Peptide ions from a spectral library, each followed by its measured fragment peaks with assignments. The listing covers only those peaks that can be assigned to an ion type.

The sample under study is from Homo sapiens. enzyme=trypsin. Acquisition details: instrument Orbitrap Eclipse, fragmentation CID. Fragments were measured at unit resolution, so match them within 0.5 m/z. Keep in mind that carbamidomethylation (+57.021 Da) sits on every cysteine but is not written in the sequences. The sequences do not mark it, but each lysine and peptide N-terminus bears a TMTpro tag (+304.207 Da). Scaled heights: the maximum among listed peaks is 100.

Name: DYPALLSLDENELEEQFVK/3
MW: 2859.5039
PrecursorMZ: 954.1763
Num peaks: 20
451.34 67 y1
452.30 21 y1 13C
550.35 40 y2
551.40 12 y2 13C
583.36 12 b2
697.53 35 y3
698.51 15 y3 13C
751.30 11 b4
807.48 100 y4-H2O
825.55 17 y4
833.23 50 b12^2
864.44 66 b5
865.62 10 b5 13C
936.58 12 y5-H2O
977.59 32 b6
1064.59 9 b7
1083.62 16 y6
1177.73 11 b8
1178.76 12 y7-H2O
1422.79 8 y9-NH3
ID confidence: firm

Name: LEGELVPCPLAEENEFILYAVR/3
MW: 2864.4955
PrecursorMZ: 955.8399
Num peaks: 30
345.23 12 y3
508.29 26 y4
621.33 32 y5
733.38 12 b4
734.41 16 y6
832.65 43 y14^2
846.46 41 b5
847.47 18 b5 13C
881.47 14 y7
945.51 100 b6
946.55 33 b6 13C
993.18 19 b15^2
1010.65 15 y17^2 or y8
1066.67 11 b16^2
1123.26 36 b17^2
1179.80 35 b18^2
1202.57 17 b8
1203.57 9 b8 13C
1253.57 13 y10
1261.35 29 b19^2
1296.95 22 b20^2
1346.41 21 b21^2
1382.60 19 y11
1383.61 16 y11 13C
1453.61 11 y12
1454.62 11 y12 13C
1663.75 17 y14
1664.80 14 y14 13C
1920.79 12 y16
1921.81 13 y16 13C
ID confidence: firm